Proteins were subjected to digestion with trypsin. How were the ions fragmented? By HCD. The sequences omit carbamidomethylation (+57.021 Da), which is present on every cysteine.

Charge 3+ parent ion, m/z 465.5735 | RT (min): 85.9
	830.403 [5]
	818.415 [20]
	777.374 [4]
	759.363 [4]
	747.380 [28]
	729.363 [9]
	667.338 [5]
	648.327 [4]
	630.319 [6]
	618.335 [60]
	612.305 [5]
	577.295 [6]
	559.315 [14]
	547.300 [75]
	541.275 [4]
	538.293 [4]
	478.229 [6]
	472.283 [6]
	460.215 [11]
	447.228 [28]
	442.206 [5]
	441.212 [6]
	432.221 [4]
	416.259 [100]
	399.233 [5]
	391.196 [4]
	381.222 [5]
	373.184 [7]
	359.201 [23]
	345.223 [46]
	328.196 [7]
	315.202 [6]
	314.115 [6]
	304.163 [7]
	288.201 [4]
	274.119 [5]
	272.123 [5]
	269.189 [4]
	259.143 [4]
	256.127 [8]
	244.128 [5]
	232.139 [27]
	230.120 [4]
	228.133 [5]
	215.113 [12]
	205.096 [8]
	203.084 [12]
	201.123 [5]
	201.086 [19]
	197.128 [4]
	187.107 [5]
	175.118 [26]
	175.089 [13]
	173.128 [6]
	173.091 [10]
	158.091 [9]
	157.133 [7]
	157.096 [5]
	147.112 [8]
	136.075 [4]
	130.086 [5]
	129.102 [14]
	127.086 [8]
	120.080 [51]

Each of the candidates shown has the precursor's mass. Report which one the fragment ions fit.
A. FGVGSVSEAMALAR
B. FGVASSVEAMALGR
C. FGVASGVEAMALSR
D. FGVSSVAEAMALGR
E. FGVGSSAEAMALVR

(D)

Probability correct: 99%
Ion assignments:
| m/z | ion |
|---|---|
| 120.080 | imm(F) |
| 129.102 | internal-GV-CO |
| 157.096 | internal-GV |
| 158.091 | y1-NH3+ |
| 173.091 | internal-AE-CO |
| 175.089 | internal-AM-CO |
| 175.118 | y1+ |
| 187.107 | internal-VS |
| 201.086 | internal-AE |
| 203.084 | internal-AM |
| 205.096 | b2+ |
| 215.113 | y2-NH3+ |
| 232.139 | y2+ |
| 244.128 | internal-GVS |
| 272.123 | internal-AEA |
| 274.119 | internal-AMA |
| 304.163 | b3+ |
| 328.196 | y3-NH3+ |
| 345.223 | y3+ |
| 373.184 | b4-H2O+ |
| 391.196 | b4+ |
| 399.233 | y4-NH3+ |
| 416.259 | y4+ |
| 460.215 | b5-H2O+ |
| 478.229 | b5+ |
| 547.300 | y5+ |
| 577.295 | b6+ |
| 618.335 | y6+ |
| 630.319 | b7-H2O+ |
| 648.327 | b7+ |
| 729.363 | y7-H2O+ |
| 747.380 | y7+ |
| 759.363 | b8-H2O+ |
| 777.374 | b8+ |
| 818.415 | y8+ |
| 830.403 | b9-H2O+ |